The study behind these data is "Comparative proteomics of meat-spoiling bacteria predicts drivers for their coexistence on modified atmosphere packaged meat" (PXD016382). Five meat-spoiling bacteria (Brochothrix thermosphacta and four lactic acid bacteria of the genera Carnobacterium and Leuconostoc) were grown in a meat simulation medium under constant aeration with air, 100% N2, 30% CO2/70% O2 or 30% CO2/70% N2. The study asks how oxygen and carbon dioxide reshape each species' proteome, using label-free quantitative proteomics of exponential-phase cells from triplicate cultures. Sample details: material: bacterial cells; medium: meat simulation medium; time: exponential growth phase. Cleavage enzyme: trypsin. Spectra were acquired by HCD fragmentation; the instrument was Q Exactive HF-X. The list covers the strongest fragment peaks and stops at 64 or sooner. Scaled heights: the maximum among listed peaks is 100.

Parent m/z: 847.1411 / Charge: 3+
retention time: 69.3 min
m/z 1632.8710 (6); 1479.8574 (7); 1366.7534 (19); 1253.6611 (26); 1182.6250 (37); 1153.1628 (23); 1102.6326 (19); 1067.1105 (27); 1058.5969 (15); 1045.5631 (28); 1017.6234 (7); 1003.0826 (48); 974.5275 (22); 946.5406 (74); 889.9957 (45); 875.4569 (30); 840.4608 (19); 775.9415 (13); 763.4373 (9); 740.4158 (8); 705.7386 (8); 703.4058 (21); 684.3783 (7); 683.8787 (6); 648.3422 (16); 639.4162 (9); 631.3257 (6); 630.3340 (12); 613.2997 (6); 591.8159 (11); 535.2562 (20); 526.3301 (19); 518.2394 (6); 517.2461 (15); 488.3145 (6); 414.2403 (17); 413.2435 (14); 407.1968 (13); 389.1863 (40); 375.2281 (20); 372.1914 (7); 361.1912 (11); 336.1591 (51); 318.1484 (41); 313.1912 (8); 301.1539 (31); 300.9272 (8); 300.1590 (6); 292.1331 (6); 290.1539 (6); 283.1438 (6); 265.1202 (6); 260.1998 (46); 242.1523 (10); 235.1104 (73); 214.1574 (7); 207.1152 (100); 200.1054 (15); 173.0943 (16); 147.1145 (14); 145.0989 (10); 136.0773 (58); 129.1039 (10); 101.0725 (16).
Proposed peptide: AYTAQIIVEAILAHAVGDSQIDLK, confident, 99%
PTMs: none; Formula: C114H187N29O36; Monoisotopic mass: 2538.3694 Da; Mass error: +12.6 ppm; Matched intensity: 91%; Cleavages seen: 20 of 23; From protein: Glutamine--fructose-6-phosphate aminotransferase [isomerizing] (glmS, A0AB35G0H0); Protein positions: 407-430; Neutral mass: 2538.401 Da; Order taken from the database: A1-Y2, G17-D18, S19-Q20
Assignments:
  101.07 imm. Q
  129.10 y1-H2O
  136.08 imm. Y
  145.10 internal TA-CO
  147.11 y1
  173.09 internal TA
  200.11 internal AQ
  207.12 a2
  214.16 internal QI-CO
  235.11 b2
  242.15 internal QI
  260.20 y2
  265.12 internal YT
  283.14 internal TAQ-H2O
  300.16 internal VEA
  301.15 internal TAQ
  313.19 internal AQI
  318.15 b3-H2O
  336.16 b3
  375.23 y3
  389.19 b4-H2O
  407.20 b4
  413.24 internal IVEA
  414.24 internal TAQI
  488.31 y4
  517.25 b5-H2O
  535.26 b5
  591.82 y11++
  630.33 b6-H2O
  648.34 b6
  683.88 y13++
  684.38 y13++ M+1
  703.41 y6
  740.42 y14++
  775.94 y15++
  840.46 y16++
  875.46 y8
  890.00 y17++
  946.54 y18++
  974.53 y9
  1003.08 y19++
  1045.56 y10
  1058.60 y20-NH3++
  1067.11 y20++
  1102.63 y21++
  1153.16 y22++
  1182.63 y11
  1253.66 y12
  1366.75 y13